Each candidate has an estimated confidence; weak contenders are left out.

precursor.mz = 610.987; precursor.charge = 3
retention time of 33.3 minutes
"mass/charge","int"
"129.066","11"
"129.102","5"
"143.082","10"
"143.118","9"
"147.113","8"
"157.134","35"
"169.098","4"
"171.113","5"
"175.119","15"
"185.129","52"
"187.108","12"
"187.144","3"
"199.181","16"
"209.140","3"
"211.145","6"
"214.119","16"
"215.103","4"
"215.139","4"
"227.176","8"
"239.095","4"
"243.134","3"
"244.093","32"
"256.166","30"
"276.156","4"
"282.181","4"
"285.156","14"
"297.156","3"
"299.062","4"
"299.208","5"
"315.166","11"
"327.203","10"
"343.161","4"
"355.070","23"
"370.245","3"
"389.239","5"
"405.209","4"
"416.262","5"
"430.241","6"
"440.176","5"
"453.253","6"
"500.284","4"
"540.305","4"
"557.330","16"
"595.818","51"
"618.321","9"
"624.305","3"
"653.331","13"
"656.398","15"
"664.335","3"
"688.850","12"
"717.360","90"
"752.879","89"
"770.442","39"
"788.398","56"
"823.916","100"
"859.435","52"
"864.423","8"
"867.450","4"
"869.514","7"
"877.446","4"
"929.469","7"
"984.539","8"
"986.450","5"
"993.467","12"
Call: IAAAAGADGVEFRGELQR 99%
Chemical formula: C78H127N25O26
Bond coverage: 11 of 17
Protein match: Glutamine ABC transporter ATP-binding protein (H16_B1811, Q0K081)
Residues: 37-54
Species: Cupriavidus necator
Ion assignments: 175.119 -> y1, 416.262 -> y3, 453.253 -> y7^2+, 595.818 -> y10^2+, 653.331 -> y11^2+, 688.850 -> y12^2+, 717.360 -> y13^2+, 752.879 -> y14^2+, 788.398 -> y15^2+, 823.916 -> y16^2+, 859.435 -> y17^2+, 185.129 -> b2, 256.166 -> b3, 327.203 -> b4, 157.134 -> a2, 299.208 -> a4, 129.066 -> AG internal, 143.082 -> AA internal, 214.119 -> AAA internal, 215.139 -> EL-CO internal, 243.134 -> EL internal, 244.093 -> GAD internal, 285.156 -> AAAA internal, 343.161 -> ADGV internal

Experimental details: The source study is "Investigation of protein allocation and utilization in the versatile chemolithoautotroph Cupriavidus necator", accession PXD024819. Organism of origin: Cupriavidus necator H16. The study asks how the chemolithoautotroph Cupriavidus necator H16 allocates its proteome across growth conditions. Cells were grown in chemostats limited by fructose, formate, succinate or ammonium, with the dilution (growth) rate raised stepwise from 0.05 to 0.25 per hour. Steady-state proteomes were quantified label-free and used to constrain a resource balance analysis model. The sample: strain: H16 (DSM 428); genome: GCA_000009285.2; material: whole cells; setting: chemostat steady state; medium: minimal medium, ammonium limitation (fructose carbon source); dilution rate: 0.20 per hour. Protease for the digest: trypsin. Recorded with HCD fragmentation (instrument: Q Exactive HF).